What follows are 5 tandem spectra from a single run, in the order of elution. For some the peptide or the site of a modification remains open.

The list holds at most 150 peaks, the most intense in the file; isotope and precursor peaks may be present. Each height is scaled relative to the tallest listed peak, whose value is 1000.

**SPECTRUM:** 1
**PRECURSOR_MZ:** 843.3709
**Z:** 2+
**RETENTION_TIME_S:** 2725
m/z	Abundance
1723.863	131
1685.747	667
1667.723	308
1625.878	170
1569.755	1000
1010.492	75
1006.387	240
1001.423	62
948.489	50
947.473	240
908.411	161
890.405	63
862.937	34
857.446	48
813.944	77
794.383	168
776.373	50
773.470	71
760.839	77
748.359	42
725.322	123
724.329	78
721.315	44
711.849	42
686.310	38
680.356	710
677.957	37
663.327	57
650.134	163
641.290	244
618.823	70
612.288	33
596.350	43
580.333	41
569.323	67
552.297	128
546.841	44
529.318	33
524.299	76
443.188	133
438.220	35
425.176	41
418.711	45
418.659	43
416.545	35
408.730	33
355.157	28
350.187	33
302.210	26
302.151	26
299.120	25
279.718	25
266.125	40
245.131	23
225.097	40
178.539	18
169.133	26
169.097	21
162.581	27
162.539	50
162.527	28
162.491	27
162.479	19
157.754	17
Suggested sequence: IMGLHQPST(ph)PTHSAE
Probability correct: 90%
Not ruled out: IMGLHQPS(ph)TPTHSAE - 10%
Same sequence; the site is what is uncertain.
Peak identities for the leading candidate: b2+ at 245.131 | b3+ at 302.151 | y4-H2O+ at 425.176 | y4+ at 443.188 | a5+ at 524.299 | b5+ at 552.297 | y6+ at 641.290 | b6-NH3+ at 663.327 | b6+ at 680.356 | y13++ at 721.315 | y7-H3PO4+ at 724.329 | b13-H2O++ at 725.322 | b14-H2O++ at 760.839 | p-H3PO4++ at 794.383 | y9-H3PO4+ at 908.411 | b9-H3PO4+ at 947.473 | y9+ at 1006.387 | p+ at 1685.747

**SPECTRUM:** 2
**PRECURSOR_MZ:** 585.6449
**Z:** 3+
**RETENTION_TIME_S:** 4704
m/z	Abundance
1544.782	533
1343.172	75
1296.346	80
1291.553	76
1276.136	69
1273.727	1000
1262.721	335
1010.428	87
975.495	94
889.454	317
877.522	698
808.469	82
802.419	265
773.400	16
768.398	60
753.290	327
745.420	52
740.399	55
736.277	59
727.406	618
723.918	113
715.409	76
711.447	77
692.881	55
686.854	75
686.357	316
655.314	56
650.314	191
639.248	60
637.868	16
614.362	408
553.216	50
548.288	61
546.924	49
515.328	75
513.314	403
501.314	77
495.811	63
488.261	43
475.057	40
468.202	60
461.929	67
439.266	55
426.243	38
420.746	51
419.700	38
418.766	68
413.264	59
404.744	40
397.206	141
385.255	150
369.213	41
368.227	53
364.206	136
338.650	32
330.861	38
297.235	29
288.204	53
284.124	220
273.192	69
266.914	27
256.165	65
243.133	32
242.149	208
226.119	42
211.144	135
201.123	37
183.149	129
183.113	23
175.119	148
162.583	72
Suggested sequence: AALQPGELPS(ph)PLPTKR
Probability correct: 90%
Not ruled out: none
Peak identities: y1+ at 175.119 | b3+ at 256.165 | internal PGE at 284.124 | internal PGEL at 397.206 | y8-H3PO4++ at 439.266 | y8++ at 488.261 | y9-H3PO4++ at 495.811 | y4+ at 501.314 | b7-NH3+ at 650.314 | y12++ at 686.357 | y12++ isotope at 686.854 | y6+ at 711.447 | y8-H3PO4+ at 877.522 | y8+ at 975.495 | y12-H3PO4+ at 1273.727

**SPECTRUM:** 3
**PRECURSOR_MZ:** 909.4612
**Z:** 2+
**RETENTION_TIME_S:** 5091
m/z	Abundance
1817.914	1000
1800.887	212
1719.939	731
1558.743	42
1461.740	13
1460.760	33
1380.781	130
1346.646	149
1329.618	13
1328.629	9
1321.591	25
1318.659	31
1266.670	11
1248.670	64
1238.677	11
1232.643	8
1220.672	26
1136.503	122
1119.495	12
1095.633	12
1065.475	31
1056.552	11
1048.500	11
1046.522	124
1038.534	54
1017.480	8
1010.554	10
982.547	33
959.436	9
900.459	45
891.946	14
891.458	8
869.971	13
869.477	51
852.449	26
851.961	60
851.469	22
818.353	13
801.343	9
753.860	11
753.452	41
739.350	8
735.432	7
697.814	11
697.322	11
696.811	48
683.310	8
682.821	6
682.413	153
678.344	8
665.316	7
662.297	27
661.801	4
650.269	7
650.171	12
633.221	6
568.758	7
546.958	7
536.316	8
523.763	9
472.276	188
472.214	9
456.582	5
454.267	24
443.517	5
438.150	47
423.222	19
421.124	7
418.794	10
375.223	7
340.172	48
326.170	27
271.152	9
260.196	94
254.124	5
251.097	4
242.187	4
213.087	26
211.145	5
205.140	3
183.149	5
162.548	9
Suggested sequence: NRS(ph)PTSLSAAAPLPDLK
Probability correct: 99%
Not ruled out: none
Peak identities: y2-H2O+ at 242.187 | b2-NH3+ at 254.124 | y2+ at 260.196 | b2+ at 271.152 | internal LPD at 326.170 | b3-H3PO4+ at 340.172 | y3+ at 375.223 | b3-NH3+ at 421.124 | internal PLPD at 423.222 | b3+ at 438.150 | y4-H2O+ at 454.267 | y4+ at 472.276 | b11++ at 568.758 | b13-NH3++ at 665.316 | y6+ at 682.413 | y7-H2O+ at 735.432 | y7+ at 753.452 | b7-H2O+ at 818.353 | y16++ at 852.449 | p-H2O++ at 900.459 | y10+ at 982.547 | b11-H3PO4+ at 1038.534 | b10+ at 1065.475 | y11+ at 1095.633 | b11-NH3+ at 1119.495 | b11+ at 1136.503 | b13-H3PO4+ at 1248.670 | y13-NH3+ at 1266.670 | a13+ at 1318.659 | b13-H2O+ at 1328.629 | b13-NH3+ at 1329.618 | b13+ at 1346.646 | y14+ at 1380.781 | b15-H3PO4+ at 1460.760 | b15+ at 1558.743 | p+ at 1817.914

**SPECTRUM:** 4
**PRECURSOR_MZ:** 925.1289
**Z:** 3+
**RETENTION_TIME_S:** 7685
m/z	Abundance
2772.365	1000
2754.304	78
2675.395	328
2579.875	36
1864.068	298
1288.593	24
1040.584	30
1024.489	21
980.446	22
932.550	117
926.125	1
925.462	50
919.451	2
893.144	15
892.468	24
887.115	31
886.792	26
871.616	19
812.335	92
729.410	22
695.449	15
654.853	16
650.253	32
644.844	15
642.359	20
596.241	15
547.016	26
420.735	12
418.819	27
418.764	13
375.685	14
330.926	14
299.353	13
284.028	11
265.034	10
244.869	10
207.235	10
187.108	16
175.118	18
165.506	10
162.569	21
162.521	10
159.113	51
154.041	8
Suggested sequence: DGASGAHFS(ph)PPLVPFQSSSLRPAVLR
Probability correct: 60%
Not ruled out: none
Peak identities: y1+ at 175.118 | b7+ at 596.241 | y13++ at 729.410 | b9-H3PO4+ at 812.335 | y25+++ at 886.792 | p-H3PO4+++ at 892.468 | p-NH3+++ at 919.451 | y17++ at 932.550 | y19-H3PO4++ at 1040.584 | y17+ at 1864.068

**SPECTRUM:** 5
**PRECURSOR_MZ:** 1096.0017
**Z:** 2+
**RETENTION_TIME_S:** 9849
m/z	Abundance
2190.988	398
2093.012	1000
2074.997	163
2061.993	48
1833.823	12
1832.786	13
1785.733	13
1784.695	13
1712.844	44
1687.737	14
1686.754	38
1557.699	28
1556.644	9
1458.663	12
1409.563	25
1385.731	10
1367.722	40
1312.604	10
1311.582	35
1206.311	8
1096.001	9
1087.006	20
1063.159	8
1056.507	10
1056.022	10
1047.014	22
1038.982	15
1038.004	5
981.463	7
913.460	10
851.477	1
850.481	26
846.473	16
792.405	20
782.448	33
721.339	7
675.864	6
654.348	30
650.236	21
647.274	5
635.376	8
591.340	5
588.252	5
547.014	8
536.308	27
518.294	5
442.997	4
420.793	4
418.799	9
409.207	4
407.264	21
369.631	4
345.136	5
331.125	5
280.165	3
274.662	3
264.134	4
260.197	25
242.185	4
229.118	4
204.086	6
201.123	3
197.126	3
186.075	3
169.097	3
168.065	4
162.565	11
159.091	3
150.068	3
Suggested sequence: (pyro)-QS(ph)SIETDRVSQDFVEFLK
Probability correct: 50%
Not ruled out: (pyro)-QSS(ph)IETDRVSQDFVEFLK - 35%
Same sequence; the site is what is uncertain.
Peak identities for the leading candidate: y2-H2O+ at 242.185 | y2+ at 260.197 | internal SQD at 331.125 | y3+ at 407.264 | y4-H2O+ at 518.294 | y4+ at 536.308 | y5+ at 635.376 | y11-NH3++ at 675.864 | y6+ at 782.448 | y13++ at 792.405 | y15++ at 913.460 | b9-H3PO4+ at 981.463 | p-H3PO4++ at 1047.014 | p-H2O++ at 1087.006 | p++ at 1096.001 | b12-H3PO4+ at 1311.582 | y11+ at 1367.722 | b12+ at 1409.563 | b13-H3PO4+ at 1458.663 | b13+ at 1556.644 | b14-H3PO4+ at 1557.699 | b15-H3PO4+ at 1686.754 | y14+ at 1712.844 | b16-H3PO4+ at 1833.823 | p+ at 2190.988

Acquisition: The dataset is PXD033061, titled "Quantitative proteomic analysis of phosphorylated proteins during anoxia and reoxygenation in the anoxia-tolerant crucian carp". The origin of the sample is Carassius carassius. Recorded for this sample: material: brain; extract: phosphopeptides (TiO2 enrichment). Proteolytic enzyme: trypsin. Instrument = Q Exactive.